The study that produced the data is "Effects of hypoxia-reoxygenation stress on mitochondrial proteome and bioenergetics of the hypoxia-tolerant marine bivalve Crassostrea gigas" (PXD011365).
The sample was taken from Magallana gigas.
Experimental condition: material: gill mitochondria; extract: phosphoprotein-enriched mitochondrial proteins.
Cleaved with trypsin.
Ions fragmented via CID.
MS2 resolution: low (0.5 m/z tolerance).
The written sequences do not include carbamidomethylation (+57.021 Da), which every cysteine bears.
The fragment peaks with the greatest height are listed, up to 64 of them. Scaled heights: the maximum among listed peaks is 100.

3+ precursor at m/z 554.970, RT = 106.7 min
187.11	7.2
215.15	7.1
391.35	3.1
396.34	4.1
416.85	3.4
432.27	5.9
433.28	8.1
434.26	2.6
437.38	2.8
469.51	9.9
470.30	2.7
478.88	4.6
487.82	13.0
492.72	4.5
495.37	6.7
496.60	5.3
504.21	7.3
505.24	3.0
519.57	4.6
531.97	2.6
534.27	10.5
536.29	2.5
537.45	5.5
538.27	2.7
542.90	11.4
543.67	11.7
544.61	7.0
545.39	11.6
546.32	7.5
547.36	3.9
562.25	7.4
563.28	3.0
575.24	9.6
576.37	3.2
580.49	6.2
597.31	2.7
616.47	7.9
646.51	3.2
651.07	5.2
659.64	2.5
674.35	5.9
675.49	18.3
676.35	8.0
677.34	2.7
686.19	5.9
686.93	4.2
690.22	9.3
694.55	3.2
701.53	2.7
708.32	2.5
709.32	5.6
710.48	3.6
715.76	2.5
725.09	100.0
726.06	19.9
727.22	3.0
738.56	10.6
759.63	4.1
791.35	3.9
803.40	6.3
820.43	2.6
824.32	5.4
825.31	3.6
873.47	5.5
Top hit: TLVGKN(deam)FVEVALDEK, probability 0.95
Formula: C75H123N17O25; Explained intensity: 34%; Bond coverage: 6 of 14; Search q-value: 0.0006; Observed mass: 1661.888 Da; Order taken from the database: T1-L2, G4-V8, L12-K15
Fragment ions: 215.15 is b2, 504.21 is y4, 505.24 is y4+i, 575.24 is y5, 576.37 is y5+i, 674.35 is y6, 675.49 is y12²⁺, 725.09 is y13²⁺, 803.40 is y7